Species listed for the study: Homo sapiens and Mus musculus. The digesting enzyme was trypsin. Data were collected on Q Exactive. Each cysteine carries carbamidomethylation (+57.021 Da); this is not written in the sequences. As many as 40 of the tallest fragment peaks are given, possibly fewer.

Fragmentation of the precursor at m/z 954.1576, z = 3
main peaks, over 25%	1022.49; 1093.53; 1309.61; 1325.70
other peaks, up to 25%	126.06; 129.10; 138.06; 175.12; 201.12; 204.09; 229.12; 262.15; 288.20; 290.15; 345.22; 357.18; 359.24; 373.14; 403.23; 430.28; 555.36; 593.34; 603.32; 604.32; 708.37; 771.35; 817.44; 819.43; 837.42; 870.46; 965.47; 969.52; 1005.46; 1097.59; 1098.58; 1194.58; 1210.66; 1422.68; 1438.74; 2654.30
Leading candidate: KVVLDGEEVQIDILDTAGQEDYAAIR
Confidence: near certain
Alternative assignments: nothing close
Monoisotopic mass: 2859.4502 Da
Precursor mass error: +0.3 ppm
Observed mass: 2859.451 Da
Order taken from the database: K1-D5, G6-E8
Fragment matches: 175.12 y1 | 288.20 y2 | 359.24 y3 | 430.28 y4 | 593.34 y5 | 708.37 y6 | 837.42 y7 | 965.47 y8 | 1022.49 y9 | 1093.53 y10 | 1194.58 y11 | 1309.61 y12 | 1422.68 y13 | 555.36 b5 | 870.46 b8 | 969.52 b9 | 1097.59 b10 | 1210.66 b11 | 1325.70 b12 | 1005.46 y9-NH3 | 201.12 int LD-CO | 229.12 int LD | 357.18 int EVQ | 373.14 int QED